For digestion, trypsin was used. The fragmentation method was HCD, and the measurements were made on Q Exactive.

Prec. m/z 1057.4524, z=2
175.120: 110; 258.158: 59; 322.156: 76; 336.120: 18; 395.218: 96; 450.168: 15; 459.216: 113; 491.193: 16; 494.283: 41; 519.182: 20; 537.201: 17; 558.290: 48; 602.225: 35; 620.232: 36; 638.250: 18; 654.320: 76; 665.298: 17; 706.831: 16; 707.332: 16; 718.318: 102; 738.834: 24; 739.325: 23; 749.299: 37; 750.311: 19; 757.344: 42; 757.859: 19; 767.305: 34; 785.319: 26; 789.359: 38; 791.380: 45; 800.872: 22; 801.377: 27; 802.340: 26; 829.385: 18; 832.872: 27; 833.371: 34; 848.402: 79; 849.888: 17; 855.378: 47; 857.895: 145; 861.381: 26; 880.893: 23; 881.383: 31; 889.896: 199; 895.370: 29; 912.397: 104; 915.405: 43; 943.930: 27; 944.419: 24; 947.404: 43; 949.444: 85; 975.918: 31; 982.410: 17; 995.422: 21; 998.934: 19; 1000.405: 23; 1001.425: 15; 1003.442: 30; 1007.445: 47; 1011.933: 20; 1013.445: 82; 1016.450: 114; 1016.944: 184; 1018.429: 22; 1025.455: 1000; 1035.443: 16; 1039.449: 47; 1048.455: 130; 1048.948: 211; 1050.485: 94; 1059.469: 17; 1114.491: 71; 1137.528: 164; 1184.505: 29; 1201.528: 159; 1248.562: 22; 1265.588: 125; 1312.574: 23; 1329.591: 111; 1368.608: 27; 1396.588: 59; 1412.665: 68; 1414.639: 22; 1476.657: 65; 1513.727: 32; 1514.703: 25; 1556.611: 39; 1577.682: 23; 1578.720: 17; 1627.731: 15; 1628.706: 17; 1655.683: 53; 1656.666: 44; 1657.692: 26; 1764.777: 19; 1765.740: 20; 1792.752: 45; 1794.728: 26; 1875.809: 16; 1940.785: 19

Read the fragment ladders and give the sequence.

Precursor at m/z 1057.4524 and 2+, hence neutral mass 2112.890 Da.

y ions, from the C-terminus, starting at water plus a proton (19.018):
y1 175.120: +156.102 = R
y2 322.156: +147.036 = M(+15.99)
y3 459.216: +137.060 = H
y4 558.290: +99.074 = V
y5 718.318: +160.028 = C(+57.02)
y6 855.378: +137.060 = H
y7 912.397: +57.019 = G
y8 1013.445: +101.048 = T
y9 1114.491: +101.046 = T
y10 1201.528: +87.037 = S
y11 1329.591: +128.063 = Q
y12 1476.657: +147.066 = F
From: last y ion; to: whole peptide (MH+); difference: 637.24 = a stretch that the mass alone does not identify

b ions read from the N-terminal end; the starting point is a proton (1.007):
b? 336.120: +335.113 = a stretch that the mass alone does not identify
b? 450.168: +114.048 = possibly N, or G + G
b? 537.201: +87.033 = S
b? 638.250: +101.049 = T
b? 785.319: +147.069 = F
b? 1000.405: +215.086 = a mass that would fit N + T, or Q + S
b? 1396.588: +396.183 = a stretch that the mass alone does not identify
b? 1556.611: +160.023 = C(+57.02)
b? 1655.683: +99.072 = V
b? 1792.752: +137.069 = H
The whole peptide (MH+ - H2O) lies 303.13 above the last b ion, matching a mass that would fit M(+15.99) + R

From these steps alone: [335.113 Da][114.048 Da]STFQSTTGHC[Carbamidomethyl]VHM[Oxidation]R.

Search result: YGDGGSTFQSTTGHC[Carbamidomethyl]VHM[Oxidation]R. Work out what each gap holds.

The gap of 335.113 is YGD, calculated 335.112.
The gap of 114.048 is GG, calculated 114.043.
The whole peptide comes to 2112.874 Da, against 2112.890 measured.

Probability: 0.99
Peak assignments:
- 175.120: y1
- 258.158: y2-CH4SO
- 322.156: y2
- 336.120: b3
- 395.218: y3-CH4SO
- 450.168: b5
- 459.216: y3
- 519.182: b6-H2O
- 537.201: b6
- 558.290: y4
- 620.232: b7-H2O
- 638.250: b7
- 654.320: y5-CH4SO
- 665.298: y11^2
- 706.831: y12-CH4SO^2
- 707.332: y12-CH4SO^2 13C
- 718.318: y5
- 738.834: y12^2
- 767.305: b8-H2O
- 785.319: b8
- 789.359: y13^2
- 791.380: y6-CH4SO
- 800.872: y14-CH4SO^2
- 801.377: y14-CH4SO^2 13C
- 829.385: y15-CH4SO^2
- 832.872: y14^2
- 833.371: y14^2 13C
- 848.402: y7-CH4SO
- 855.378: y6
- 857.895: y16-CH4SO^2
- 861.381: y15^2
- 880.893: y16-H2O^2
- 881.383: y16-NH3^2
- 889.896: y16^2
- 895.370: b9-H2O
- 912.397: y7
- 915.405: y17-CH4SO^2
- 947.404: y17^2
- 949.444: y8-CH4SO
- 975.918: y18^2
- 982.410: b10-H2O
- 995.422: y8-H2O
- 1000.405: b10
- 1013.445: y8
- 1025.455: precursor-CH4SO^2
- 1048.455: precursor-H2O^2
- 1048.948: precursor-NH3^2
- 1114.491: y9
- 1137.528: y10-CH4SO
- 1184.505: b12-H2O
- 1201.528: y10
- 1265.588: y11-CH4SO
- 1312.574: y11-NH3
- 1329.591: y11
- 1396.588: b14
- 1412.665: y12-CH4SO
- 1476.657: y12
- 1556.611: b15
- 1577.682: y13
- 1655.683: b16
- 1792.752: b17
- 1875.809: y17-H2O